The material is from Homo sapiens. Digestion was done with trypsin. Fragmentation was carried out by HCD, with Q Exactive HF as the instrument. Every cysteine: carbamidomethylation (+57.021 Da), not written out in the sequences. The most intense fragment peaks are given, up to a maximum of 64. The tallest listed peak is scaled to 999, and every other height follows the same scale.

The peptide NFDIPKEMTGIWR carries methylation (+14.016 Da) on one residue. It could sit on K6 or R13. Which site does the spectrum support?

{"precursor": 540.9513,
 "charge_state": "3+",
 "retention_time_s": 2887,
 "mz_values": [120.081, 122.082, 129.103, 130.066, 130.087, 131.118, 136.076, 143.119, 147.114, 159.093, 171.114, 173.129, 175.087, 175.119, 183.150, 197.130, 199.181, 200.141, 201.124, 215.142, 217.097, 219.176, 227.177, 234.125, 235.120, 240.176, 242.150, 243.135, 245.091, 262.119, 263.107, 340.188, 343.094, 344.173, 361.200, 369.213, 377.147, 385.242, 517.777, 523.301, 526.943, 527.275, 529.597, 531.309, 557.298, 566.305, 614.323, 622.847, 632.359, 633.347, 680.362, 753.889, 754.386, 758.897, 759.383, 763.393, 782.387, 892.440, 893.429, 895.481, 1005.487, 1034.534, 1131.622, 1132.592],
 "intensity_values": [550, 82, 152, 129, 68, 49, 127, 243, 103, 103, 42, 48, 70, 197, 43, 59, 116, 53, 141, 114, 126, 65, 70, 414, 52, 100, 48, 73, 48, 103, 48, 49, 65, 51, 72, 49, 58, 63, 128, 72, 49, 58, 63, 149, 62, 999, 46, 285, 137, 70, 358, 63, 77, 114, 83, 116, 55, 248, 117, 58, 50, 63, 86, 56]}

Site assignment: K6 (NFDIPK(+14.02)EMTGIWR). y1 at 175.119, y4 at 531.309 and y7 at 892.440: consistent with K6, not with R13.

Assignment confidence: fairly high, 90%
Peak annotations: {"175.119": "y1", "361.200": "y2", "531.309": "y4", "632.359": "y5", "763.393": "y6", "892.440": "y7", "517.777": "y8(2+)", "566.305": "y9(2+)", "622.847": "y10(2+)", "680.362": "y11(2+)", "753.889": "y12(2+)", "262.119": "b2", "377.147": "b3", "344.173": "y2-NH3", "557.298": "y9-H2O(2+)", "245.091": "b2-NH3", "234.125": "a2", "143.119": "int(GI-CO)", "171.114": "int(GI)", "369.213": "int(PK(+14.02)E)", "120.081": "Imm-F", "159.093": "Imm-W", "754.386": "y12(2+)+i"}